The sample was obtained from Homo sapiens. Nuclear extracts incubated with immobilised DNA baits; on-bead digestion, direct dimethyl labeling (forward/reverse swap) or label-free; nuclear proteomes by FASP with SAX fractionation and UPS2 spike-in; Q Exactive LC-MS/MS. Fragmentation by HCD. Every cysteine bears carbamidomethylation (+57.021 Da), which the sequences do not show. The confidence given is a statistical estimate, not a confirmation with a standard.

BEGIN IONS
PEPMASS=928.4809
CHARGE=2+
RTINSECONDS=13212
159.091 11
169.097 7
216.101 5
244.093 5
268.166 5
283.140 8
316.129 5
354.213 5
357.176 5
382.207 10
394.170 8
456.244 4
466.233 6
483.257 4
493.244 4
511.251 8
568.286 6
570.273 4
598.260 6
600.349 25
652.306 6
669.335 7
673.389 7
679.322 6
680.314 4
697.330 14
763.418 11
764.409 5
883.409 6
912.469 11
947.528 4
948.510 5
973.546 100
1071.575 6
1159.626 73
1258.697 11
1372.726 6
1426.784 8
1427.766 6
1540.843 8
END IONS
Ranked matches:
#1 WEGGPAVWPIYPTGLGR (good, 90%)
Chemical formula: C89H126N22O22
Calculated mass: 1854.9417 Da
Error: +3.0 ppm
Explained intensity: 66%
Backbone bonds with an ion: 6 of 16
Organism: Homo sapiens
Annotated peaks: 159.091 imm(W) | 169.097 int(PA) | 244.093 int(EGG) | 268.166 int(PAV) | 283.140 int(GGPA) | 316.129 b2 | 598.260 b6 | 600.349 y6 | 669.335 a7 | 679.322 b7-18 | 697.330 b7 | 883.409 b8 | 973.546 y9 | 1159.626 y10 | 1258.697 y11 | 1426.784 y13